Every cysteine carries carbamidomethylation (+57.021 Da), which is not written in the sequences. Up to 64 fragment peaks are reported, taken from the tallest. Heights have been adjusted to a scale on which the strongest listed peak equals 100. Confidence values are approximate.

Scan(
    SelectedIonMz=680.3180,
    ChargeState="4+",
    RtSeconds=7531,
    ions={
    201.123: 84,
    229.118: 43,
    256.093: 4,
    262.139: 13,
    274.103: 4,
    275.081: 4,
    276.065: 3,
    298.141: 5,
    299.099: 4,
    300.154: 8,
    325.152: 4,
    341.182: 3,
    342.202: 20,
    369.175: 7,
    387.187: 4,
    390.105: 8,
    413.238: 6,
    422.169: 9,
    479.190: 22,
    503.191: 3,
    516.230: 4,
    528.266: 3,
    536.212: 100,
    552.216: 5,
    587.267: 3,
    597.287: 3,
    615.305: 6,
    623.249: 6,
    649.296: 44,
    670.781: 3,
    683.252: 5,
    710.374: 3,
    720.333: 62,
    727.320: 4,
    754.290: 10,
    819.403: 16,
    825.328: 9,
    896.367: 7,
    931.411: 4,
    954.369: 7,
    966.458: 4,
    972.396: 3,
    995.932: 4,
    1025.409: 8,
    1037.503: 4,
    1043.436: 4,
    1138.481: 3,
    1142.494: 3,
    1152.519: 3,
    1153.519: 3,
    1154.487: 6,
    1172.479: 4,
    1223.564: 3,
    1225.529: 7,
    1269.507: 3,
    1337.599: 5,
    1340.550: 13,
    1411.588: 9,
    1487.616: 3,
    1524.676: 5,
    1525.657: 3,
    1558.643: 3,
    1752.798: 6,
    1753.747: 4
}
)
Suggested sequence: DIIADSIEAAMGGHNADAFVAIGGCDK
Probability correct: 99%
Not ruled out: none close
Molecular formula: C114H180N32O41S2
Monoisotopic mass: 2717.2425 Da
Cleavages seen: 19 of 26
From protein: Dihydroxy-acid dehydratase (ilvD, Q8DRT7)
Species: Streptococcus mutans
Measured neutral mass: 2717.243 Da
Residues whose order the peaks leave open: D1-I2, A9-H14, D26-K27
Interpreted peaks: y2 +DK 262.139; y3 +C 422.169; y4 +G 479.190; y5 +G 536.212; y6 +I 649.296; y6++ 325.152; y7 +A 720.333; y8 +V 819.403; y9 +F 966.458; y10 +A 1037.503; y11 +D 1152.519; y12 +A 1223.564; y13 +N 1337.599; y19++ 931.411; y20++ +E 995.932; y23++ +DSI 1153.519; b2 +DI 229.118; b3 +I 342.202; b4 +A 413.238; b5 +D 528.266; b6 +S 615.305; b18 1752.798; b6-H2O 597.287; b7-H2O 710.374; a2 201.123; int. ADS-H2O 256.093; int. ADS 274.103; int. GGC 275.081; int. CD 276.065; int. IAD 300.154; int. IADS 387.187; int. GGCD 390.105

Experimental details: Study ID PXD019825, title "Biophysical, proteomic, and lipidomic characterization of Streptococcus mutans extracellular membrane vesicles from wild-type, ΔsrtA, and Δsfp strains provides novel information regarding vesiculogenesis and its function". Origin (species): Streptococcus mutans serotype C. Conditions of this sample: material: cytoplasmic membrane; medium: Terleckyj defined medium; genotype: srtA deletion. Digestion enzyme: trypsin. Measured on Q Exactive HF.